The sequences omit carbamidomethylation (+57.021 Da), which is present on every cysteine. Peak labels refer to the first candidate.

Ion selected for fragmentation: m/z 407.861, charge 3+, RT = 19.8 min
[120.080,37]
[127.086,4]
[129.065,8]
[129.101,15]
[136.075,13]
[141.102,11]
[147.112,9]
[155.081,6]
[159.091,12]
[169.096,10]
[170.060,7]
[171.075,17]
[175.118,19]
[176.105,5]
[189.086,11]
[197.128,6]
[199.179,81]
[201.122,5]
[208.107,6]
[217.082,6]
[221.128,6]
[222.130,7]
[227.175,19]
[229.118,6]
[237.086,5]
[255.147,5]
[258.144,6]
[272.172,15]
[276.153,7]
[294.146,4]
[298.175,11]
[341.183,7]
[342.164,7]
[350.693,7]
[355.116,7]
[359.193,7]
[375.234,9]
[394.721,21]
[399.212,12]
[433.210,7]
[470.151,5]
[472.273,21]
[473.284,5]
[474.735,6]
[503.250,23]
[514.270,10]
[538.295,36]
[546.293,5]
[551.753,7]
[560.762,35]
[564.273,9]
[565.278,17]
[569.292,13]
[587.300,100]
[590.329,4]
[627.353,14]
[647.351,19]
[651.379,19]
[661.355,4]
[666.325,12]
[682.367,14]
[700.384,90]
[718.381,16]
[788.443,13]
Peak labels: 538.295 y4; 560.762 y9 2+; 503.250 y8 2+; 394.721 y6 2+; 175.118 y1; 651.379 y5; 136.075 Imm-Y; 788.443 y6; 189.086 a2; 375.234 y3; 355.116 int(GCH); 551.753 y9-H2O 2+; 474.735 y7 2+; 217.082 b2
Proposed sequence: TDGCHIYLSR (prob. 99%)
Mods: only the fixed ones | Monoisotopic mass: 1220.5608 Da | Share of listed intensity explained: 23% | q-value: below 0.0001 | Organism: Caenorhabditis elegans | Residues whose order the peaks leave open: L8-S9

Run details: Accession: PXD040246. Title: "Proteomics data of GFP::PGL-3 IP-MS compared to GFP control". Taxon: Caenorhabditis elegans. Experimental condition: material: embryos; treatment: heat stress (26 °C); extract: GFP-Trap immunoprecipitation. The digest was prepared with trypsin. Fragment spectra were generated by HCD and measured on Orbitrap Exploris 480.